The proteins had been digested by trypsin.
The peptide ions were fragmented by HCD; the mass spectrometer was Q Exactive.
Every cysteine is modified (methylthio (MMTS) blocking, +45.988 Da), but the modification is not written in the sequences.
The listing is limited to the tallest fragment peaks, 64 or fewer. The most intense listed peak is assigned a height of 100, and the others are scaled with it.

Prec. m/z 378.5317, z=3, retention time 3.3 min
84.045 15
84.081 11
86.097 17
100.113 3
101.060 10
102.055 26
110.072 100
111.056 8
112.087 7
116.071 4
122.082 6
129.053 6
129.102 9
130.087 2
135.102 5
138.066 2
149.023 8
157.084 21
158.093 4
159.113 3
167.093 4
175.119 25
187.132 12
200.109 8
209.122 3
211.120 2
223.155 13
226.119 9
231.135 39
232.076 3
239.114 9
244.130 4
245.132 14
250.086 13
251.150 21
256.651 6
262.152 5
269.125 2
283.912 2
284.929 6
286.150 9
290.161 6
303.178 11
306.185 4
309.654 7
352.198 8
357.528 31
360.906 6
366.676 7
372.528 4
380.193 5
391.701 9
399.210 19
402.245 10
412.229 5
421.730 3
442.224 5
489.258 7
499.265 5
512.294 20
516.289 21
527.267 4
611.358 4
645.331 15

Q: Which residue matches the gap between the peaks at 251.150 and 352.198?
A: Peak-to-peak difference 101.048; matches threonine (T), residue mass 101.048.

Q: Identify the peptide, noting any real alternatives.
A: HLTHENVQR
Confidence: very high, 99%

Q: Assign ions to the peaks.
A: 84.05 = imm E-H2O, 86.10 = imm L/I, 102.06 = imm E, 110.07 = imm H, 112.09 = imm R-NH3, 158.09 = y1-NH3, 175.12 = y1, 211.12 = internal TH-CO, 223.16 = a2, 239.11 = internal TH, 245.13 = b4++, 251.15 = b2, 286.15 = y2-NH3, 303.18 = y2, 309.65 = b5++, 352.20 = b3, 366.68 = b6++, 372.53 = precursor-H2O+++, 391.70 = y6++, 402.25 = y3, 442.22 = y7++, 489.26 = b4, 499.27 = y4-NH3, 516.29 = y4, 645.33 = y5